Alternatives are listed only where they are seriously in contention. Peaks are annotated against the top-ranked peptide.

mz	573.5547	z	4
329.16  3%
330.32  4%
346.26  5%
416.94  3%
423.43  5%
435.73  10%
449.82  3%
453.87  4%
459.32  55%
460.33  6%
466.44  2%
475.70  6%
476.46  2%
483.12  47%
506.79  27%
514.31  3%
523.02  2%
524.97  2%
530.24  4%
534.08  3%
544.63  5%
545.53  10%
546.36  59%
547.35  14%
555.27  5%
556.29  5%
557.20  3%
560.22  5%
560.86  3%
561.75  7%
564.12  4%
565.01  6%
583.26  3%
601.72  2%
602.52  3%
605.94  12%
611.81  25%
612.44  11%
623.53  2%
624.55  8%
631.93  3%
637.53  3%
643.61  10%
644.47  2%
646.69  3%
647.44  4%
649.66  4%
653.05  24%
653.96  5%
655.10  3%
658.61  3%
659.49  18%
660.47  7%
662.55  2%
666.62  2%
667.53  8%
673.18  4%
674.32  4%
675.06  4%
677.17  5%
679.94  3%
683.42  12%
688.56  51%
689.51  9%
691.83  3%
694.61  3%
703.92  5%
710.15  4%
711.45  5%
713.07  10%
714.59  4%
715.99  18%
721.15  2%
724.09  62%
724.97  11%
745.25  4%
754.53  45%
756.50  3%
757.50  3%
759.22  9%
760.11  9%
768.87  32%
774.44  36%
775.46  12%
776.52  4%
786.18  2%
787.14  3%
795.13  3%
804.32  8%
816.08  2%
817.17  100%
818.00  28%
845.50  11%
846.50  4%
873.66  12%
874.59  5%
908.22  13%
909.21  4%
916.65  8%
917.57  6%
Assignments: 346.26 y3 +QAK; 459.32 y4 +I; 546.36 y5 +S; 659.49 y6 +I; 774.44 y7 +D; 845.50 y8 +A; 916.65 y9 +A; 653.05 b12^2; 688.56 b13^2 +A; 724.09 b14^2 +A; 817.17 b16^2 +AD; 873.66 b17^2 +I; 908.22 b18-H2O^2; 460.33 y4 isotope; 547.35 y5 isotope; 660.47 y6 isotope; 775.46 y7 isotope; 846.50 y8 isotope
Rank 1: IMIHQPWGGVQGAAADISIQAK - 99%
Chemical formula: C102H163N29O29S; Precursor mass error: +0.2 ppm; Share of listed intensity explained: 46%; Bonds covered: 8 of 21; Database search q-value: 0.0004; Measured neutral mass: 2290.190 Da; Order taken from the database: I1-G12, Q20-K22

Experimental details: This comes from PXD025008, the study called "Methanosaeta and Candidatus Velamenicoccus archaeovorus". Experimental condition: run type: fraction series; organism: Methanosaeta and Candidatus Velamenicoccus archaeovorus (enrichment culture); material: cells; medium: methanogenic medium with limonene as carbon source; fraction: gel slice 10. Protease used: trypsin. Run on LTQ Orbitrap Velos, fragmented with CID. Expect fragment mass errors of up to 0.5 m/z.